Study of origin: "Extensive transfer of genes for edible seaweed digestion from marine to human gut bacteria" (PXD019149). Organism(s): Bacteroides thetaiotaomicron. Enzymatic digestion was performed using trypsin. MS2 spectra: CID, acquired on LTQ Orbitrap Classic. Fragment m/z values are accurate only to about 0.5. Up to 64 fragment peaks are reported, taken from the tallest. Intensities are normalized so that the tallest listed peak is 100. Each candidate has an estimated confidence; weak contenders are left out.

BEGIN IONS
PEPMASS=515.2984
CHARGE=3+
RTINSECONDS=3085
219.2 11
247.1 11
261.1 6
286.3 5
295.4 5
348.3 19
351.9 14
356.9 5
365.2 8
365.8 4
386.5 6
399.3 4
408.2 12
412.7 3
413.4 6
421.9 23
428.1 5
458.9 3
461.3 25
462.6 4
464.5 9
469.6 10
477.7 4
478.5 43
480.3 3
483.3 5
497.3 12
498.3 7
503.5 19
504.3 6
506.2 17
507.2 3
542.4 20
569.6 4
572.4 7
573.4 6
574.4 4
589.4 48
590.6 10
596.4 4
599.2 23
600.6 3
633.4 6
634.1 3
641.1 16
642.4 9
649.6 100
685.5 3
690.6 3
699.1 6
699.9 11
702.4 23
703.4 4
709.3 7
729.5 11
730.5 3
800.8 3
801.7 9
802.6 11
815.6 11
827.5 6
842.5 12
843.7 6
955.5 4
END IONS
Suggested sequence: FVKEPQLLQLSNK (confidence 99%)
Calculated monoisotopic mass: 1542.8770 Da | Error: -2.3 ppm | Backbone bonds with an ion: 9 of 12
Marked peaks: 649.6 -> y11^2 | 589.4 -> y5 | 478.5 -> b8^2 | 461.3 -> y4 | 599.2 -> b10^2 | 421.9 -> b7^2 | 702.4 -> y6 | 542.4 -> b9^2 | 348.3 -> y3 | 351.9 -> y6^2 | 842.5 -> b7 | 408.2 -> y7^2 | 729.5 -> b6 | 699.9 -> b12^2 | 247.1 -> b2 | 815.6 -> y7 | 219.2 -> a2 | 590.6 -> y5 M+1 | 642.4 -> b11^2 | 365.2 -> b6^2 | 843.7 -> b7 M+1 | 699.1 -> y12^2 | 703.4 -> y6 M+1 | 730.5 -> b6 M+1